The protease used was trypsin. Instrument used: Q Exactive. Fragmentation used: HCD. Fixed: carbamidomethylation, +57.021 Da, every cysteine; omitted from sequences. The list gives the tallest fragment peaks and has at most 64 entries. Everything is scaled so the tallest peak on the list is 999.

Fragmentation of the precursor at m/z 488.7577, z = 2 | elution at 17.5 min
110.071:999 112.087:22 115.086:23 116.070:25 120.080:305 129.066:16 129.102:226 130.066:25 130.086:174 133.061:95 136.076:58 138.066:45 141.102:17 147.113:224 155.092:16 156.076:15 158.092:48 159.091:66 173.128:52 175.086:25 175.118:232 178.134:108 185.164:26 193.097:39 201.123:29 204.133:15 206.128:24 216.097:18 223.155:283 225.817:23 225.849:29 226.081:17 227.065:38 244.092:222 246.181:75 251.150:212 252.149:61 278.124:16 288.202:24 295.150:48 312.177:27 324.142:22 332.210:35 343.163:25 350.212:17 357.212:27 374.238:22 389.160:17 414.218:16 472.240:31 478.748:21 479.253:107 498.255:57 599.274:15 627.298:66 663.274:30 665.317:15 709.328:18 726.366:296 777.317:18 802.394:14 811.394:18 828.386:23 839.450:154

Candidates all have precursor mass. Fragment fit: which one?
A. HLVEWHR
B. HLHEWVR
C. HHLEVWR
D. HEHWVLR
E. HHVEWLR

A fits best. Matched ions (b and y): 8 for A, 5 for B, 3 for C, 4 for D and 4 for E.

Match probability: 0.99
Marked peaks: 110.071 = imm(H); 112.087 = imm(R-17); 158.092 = y1-17; 159.091 = imm(W); 175.118 = y1; 223.155 = a2; 251.150 = b2; 295.150 = y2-17; 312.177 = y2; 324.142 = int(WH); 332.210 = b3-18; 498.255 = y3; 627.298 = y4; 726.366 = y5; 802.394 = b6; 839.450 = y6